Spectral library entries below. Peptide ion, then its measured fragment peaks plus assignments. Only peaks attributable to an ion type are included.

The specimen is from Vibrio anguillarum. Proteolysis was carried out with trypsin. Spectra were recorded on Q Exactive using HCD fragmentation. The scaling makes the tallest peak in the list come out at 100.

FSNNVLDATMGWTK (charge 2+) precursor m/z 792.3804
120.08 = 100 imm F
129.10 = 21 y1-H2O
130.09 = 9 y1-NH3
147.11 = 15 y1
159.09 = 16 imm W
184.07 = 13 int. SN-H2O
186.12 = 9 int. NV-CO
201.12 = 42 int. LD-CO
202.08 = 20 int. SN
207.11 = 30 a2
214.12 = 8 int. NV
217.10 = 14 b2-H2O
229.09 = 39 int. NN
229.12 = 23 int. LD
230.15 = 9 y2-H2O
235.11 = 23 b2
244.11 = 9 int. GW
248.16 = 40 y2
316.13 = 19 int. SNN
328.16 = 19 int. NNV
331.14 = 10 b3-H2O
349.15 = 9 b3
415.19 = 12 int. SNNV
434.24 = 20 y3
446.17 = 24 b4-NH3
463.19 = 24 b4
491.26 = 35 y4
534.27 = 12 a5
545.23 = 14 b5-NH3
562.26 = 17 b5
622.30 = 19 y5
723.35 = 15 y6
794.39 = 27 y7
909.41 = 34 y8
1022.50 = 56 y9
1121.57 = 12 y10
P(correct): 99%

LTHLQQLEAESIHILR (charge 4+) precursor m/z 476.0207
173.09 = 45 int. EA-CO
173.13 = 18 int. SI-CO
175.12 = 78 y1
183.08 = 24 int. EA-H2O
187.14 = 60 a2
197.13 = 43 b2-H2O
201.09 = 38 int. EA
201.12 = 13 int. SI
215.14 = 59 b2
223.16 = 20 int. HL-CO
239.11 = 45 int. TH
243.13 = 19 int. LE
251.15 = 39 int. HL
269.68 = 56 y4²⁺
288.20 = 55 y2
297.17 = 17 b5²⁺
334.19 = 16 b3-H2O
352.20 = 62 b3
369.73 = 21 y6²⁺
401.29 = 64 y3
465.28 = 18 b4
469.77 = 25 y8²⁺
480.26 = 15 int. THLQ
525.29 = 35 y9-H2O²⁺
538.35 = 100 y4
593.34 = 26 b5
651.43 = 20 y5
721.40 = 25 b6
738.46 = 48 y6
867.50 = 22 y7
938.54 = 14 y8
P(correct): 99%

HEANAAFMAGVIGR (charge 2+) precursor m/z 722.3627
101.07 = 8 int. AG-CO
102.06 = 5 imm E
110.07 = 100 imm H
120.08 = 15 imm F
129.07 = 1 int. AG
175.12 = 12 y1
201.09 = 4 int. EA
228.13 = 2 int. AGV
232.14 = 2 y2
239.11 = 19 a2
249.10 = 15 b2-H2O
267.11 = 35 b2
320.14 = 9 b3-H2O
338.15 = 4 b3
345.23 = 2 y3
523.23 = 2 b5
703.39 = 3 y7
850.46 = 2 y8
921.49 = 4 y9
992.53 = 2 y10
1106.58 = 1 y11
1177.61 = 5 y12
1306.66 = 2 y13
P(correct): 99%

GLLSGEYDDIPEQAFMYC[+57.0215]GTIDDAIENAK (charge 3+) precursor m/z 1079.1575
227.10 = 38 int. PE
244.09 = 5 int. EN
251.12 = 8 int. FM-CO
274.10 = 11 int. SGE
279.12 = 8 int. FM
284.20 = 12 b3
301.10 = 14 int. C[+57.0215]GT-H2O
302.10 = 15 int. DDA
315.17 = 13 y3-NH3
319.11 = 13 int. C[+57.0215]GT
324.10 = 17 int. YC[+57.0215]
332.19 = 38 y3
347.17 = 8 int. QAF
350.15 = 6 int. AFM
355.16 = 100 int. PEQ
371.23 = 12 b4
387.19 = 8 int. LSGE
394.12 = 10 int. YDD
415.18 = 11 int. IDDA
426.20 = 53 int. PEQA
443.23 = 19 y4-H2O
444.21 = 12 y4-NH3
461.24 = 48 y4
529.30 = 5 a6
539.28 = 9 b6-H2O
545.27 = 15 y10²⁺
557.29 = 11 b6
573.27 = 21 int. PEQAF
574.32 = 22 y5
645.36 = 27 y6
704.31 = 13 int. PEQAFM
760.38 = 21 y7
875.41 = 47 y8
932.40 = 10 b9-H2O
950.41 = 13 b9
988.50 = 20 y9
1035.50 = 6 a10
1045.49 = 14 b10-H2O
1063.50 = 32 b10
1089.54 = 11 y10
1146.56 = 35 y11
1306.60 = 19 y12
1469.66 = 19 y13
1488.68 = 6 b14
1600.70 = 7 y14
P(correct): 99%

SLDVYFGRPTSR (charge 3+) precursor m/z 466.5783
112.09 = 3 imm R-NH3
120.08 = 6 imm F
136.08 = 26 imm Y
158.09 = 1 y1-NH3
173.13 = 100 a2
175.12 = 10 y1
187.11 = 17 int. DV-CO
201.12 = 15 b2
215.10 = 6 int. DV
229.12 = 2 int. LD
235.14 = 4 int. VY-CO
262.15 = 1 y2
263.14 = 1 int. VY
283.14 = 5 int. YF-CO
311.14 = 1 int. YF
316.15 = 7 b3
337.19 = 4 y6²⁺
378.16 = 2 int. DVY
402.21 = 1 y7-NH3²⁺
410.73 = 7 y7²⁺
460.25 = 7 y4
483.74 = 3 y8-NH3²⁺
492.26 = 21 y8²⁺
541.79 = 37 y9²⁺
568.80 = 1 b10²⁺
590.30 = 4 y10-H2O²⁺
599.30 = 64 y10²⁺
655.85 = 1 y11²⁺
656.35 = 8 y6-NH3
803.42 = 6 y7-NH3
966.48 = 3 y8-NH3
P(correct): 99%